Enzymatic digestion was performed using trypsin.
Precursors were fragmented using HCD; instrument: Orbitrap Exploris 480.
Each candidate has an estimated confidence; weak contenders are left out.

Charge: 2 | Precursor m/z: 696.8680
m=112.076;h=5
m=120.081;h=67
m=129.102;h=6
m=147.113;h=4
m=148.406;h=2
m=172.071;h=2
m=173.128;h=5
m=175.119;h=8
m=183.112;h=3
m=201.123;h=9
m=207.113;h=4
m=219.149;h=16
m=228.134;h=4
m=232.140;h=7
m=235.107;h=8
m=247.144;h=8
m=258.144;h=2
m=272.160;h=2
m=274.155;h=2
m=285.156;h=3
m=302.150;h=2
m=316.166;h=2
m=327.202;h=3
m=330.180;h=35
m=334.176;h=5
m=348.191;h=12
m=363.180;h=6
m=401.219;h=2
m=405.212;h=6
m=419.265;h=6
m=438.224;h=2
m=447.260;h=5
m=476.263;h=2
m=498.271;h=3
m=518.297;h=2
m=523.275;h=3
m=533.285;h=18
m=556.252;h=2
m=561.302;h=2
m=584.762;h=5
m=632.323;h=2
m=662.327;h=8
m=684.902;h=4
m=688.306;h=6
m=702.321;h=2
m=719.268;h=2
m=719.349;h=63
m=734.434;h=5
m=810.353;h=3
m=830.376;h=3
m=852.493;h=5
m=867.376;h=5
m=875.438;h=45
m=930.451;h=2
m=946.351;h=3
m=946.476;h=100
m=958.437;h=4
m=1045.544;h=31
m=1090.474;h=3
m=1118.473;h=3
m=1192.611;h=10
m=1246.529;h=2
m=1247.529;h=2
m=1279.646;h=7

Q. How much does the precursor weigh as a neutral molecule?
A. Take the m/z, subtract 1.00728, multiply what remains by 2, and you get 1391.721 Da.

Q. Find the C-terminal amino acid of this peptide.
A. That is arginine (R).

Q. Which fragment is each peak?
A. imm F 120.081 | a2 173.128 | y1 175.119 | b2-H2O 183.112 | b2 201.123 | int SF-CO 207.113 | int FV-CO 219.149 | int AK[Formyl] 228.134 | y2 232.140 | int SF 235.107 | int FV 247.144 | int AK[Formyl]G 285.156 | int GLM 302.150 | int SFV-H2O 316.166 | int VAK[Formyl] 327.202 | b3-H2O 330.180 | int SFV 334.176 | b3 348.191 | y3 363.180 | int SFVA 405.212 | a4 419.265 | y8²⁺ 438.224 | b4 447.260 | y4 476.263 | b5 518.297 | y10²⁺ 523.275 | y5 533.285 | y6 662.327 | y7-NH3 702.321 | y7 719.349 | y8 875.438 | y9 946.476 | y10 1045.544 | y11 1192.611 | y12 1279.646

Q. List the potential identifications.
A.
1. LSFVAK[Formyl]GEGLMGR: strong, 90%

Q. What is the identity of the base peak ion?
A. The annotation at m/z 946.476 is y9, which stands for the last 9 residues (AKGEGLMGR), charge 1+.

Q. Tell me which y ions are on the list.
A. y1, y2, y3, y4, y5, y6, y7, y8, y9, y10, y11 and y12.

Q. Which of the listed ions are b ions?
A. b2, b3, b4 and b5.

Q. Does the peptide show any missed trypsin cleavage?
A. No site was missed.